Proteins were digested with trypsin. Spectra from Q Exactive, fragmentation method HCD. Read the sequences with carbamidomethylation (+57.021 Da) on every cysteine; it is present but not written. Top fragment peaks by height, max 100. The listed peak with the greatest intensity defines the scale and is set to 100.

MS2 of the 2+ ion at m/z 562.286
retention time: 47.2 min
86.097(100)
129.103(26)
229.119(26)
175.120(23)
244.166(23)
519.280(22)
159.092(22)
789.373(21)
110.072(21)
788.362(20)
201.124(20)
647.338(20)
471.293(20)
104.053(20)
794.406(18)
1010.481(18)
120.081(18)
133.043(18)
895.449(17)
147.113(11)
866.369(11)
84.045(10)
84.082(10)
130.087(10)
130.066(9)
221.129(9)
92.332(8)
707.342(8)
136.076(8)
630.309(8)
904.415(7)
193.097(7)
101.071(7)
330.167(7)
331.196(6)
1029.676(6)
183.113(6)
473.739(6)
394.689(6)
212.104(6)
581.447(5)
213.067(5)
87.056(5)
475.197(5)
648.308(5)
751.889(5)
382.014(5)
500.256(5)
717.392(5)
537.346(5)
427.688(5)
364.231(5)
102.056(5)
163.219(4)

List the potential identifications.
LDTFQSTSPK 99%

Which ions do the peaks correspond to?
147.11 -> y1 +K; 244.17 -> y2 +P; 331.20 -> y3 +S; 519.28 -> y5 +ST; 647.34 -> y6 +Q; 794.41 -> y7 +F; 895.45 -> y8 +T; 1010.48 -> y9 +D; 229.12 -> b2 +LD; 330.17 -> b3 +T; 129.10 -> y1-H2O; 130.09 -> y1-NH3; 630.31 -> y6-NH3; 201.12 -> a2; 84.05 -> Imm-Q-NH3; 84.08 -> Imm-K-NH3; 86.10 -> Imm-L/I; 101.07 -> Imm-Q; 120.08 -> Imm-F

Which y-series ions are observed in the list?
y1, y2, y3, y5, y6, y7, y8 and y9.

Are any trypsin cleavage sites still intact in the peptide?
No missed sites.